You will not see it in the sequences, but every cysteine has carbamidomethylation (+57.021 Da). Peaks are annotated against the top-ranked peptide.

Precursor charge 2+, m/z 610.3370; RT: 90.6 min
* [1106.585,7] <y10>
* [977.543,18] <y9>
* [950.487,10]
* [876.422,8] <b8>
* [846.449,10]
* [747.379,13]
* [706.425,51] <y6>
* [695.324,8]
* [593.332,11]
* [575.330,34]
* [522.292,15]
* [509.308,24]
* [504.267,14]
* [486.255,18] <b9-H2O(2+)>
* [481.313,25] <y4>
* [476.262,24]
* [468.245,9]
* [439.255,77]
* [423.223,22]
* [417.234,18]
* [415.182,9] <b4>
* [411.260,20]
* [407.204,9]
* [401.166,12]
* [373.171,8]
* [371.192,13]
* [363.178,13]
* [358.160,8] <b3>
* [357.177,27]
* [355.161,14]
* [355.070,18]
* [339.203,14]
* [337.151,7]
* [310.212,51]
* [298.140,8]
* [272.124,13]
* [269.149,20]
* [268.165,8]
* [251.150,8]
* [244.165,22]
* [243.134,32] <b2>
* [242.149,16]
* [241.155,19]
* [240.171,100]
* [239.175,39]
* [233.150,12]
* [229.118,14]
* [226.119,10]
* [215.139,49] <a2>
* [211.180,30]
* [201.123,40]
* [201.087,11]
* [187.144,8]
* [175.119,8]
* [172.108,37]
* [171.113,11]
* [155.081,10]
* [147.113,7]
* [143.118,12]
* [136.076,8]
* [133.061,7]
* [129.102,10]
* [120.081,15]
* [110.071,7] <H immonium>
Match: IEDGVPQHLVL 0.99
Molecular formula: C55H90N14O17 | Calculated monoisotopic mass: 1218.6608 Da | Precursor mass error: -1.1 ppm | Bonds covered: 7 of 10 | Termini: one end was not made by the enzyme

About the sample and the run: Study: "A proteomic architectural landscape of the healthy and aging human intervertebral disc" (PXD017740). The sample originates from Homo sapiens. Experimental condition: material: intervertebral disc; extract: 4M guanidine hydrochloride extract, tryptic peptides; fraction: high pH reversed-phase fraction 2. Protein cleavage by trypsin. Which instrument and fragmentation? Orbitrap Fusion Lumos and HCD.